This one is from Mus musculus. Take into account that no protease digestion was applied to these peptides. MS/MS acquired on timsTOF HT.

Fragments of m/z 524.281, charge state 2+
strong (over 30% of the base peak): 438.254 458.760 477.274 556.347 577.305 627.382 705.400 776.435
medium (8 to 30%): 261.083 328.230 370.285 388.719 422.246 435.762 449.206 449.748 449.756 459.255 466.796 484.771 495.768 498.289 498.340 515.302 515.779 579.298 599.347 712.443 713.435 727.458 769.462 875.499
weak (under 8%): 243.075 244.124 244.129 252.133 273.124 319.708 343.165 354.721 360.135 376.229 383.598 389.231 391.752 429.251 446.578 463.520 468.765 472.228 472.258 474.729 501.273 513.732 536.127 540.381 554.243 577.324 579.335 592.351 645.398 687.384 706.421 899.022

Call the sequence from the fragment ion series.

Neutral mass 1046.547 Da (precursor m/z 524.281, 2+).

y ladder, read from the C-terminal end, beginning with water plus a proton (19.018):
y? 449.206: +430.188 = unidentified residues
y? 577.305: +128.099 = K
y? 705.400: +128.095 = K
y? 776.435: +71.035 = A
y? 875.499: +99.064 = V
How far from the last y ion to MH+? 172.06 = possibly D + G (order not shown)

b series (read from the N-terminus; start 1.007, a proton):
b? 343.165: +342.158 = unidentified residues
b? 599.347: +256.182 = tentatively K + K
b? 712.443: +113.096 = L/I
b? 769.462: +57.019 = G
Mass difference, last b ion to MH+ minus H2O: 260.08 = possibly E + M (order not shown)

Partial sequence: <172.06>VAKKLG<260.08>. Read L as L or I.

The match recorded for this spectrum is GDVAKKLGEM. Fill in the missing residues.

GD accounts for the 172.06 gap (calc. 172.048).
EM accounts for the 260.08 gap (calc. 260.083).
Whole peptide: calculated 1046.543 Da, measured 1046.547.

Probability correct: 0.99
Labelled peaks: 449.206 = y4, 577.305 = y5, 705.400 = y6, 776.435 = y7, 388.719 = y7++, 875.499 = y8, 438.254 = y8++, 495.768 = y9++, 343.165 = b4, 599.347 = b6, 712.443 = b7, 769.462 = b8, 449.756 = b9++, 687.384 = y6-H2O, 429.251 = y8-H2O++, 376.229 = b8-H2O++, 244.129 = a3, 370.285 = internal-KKL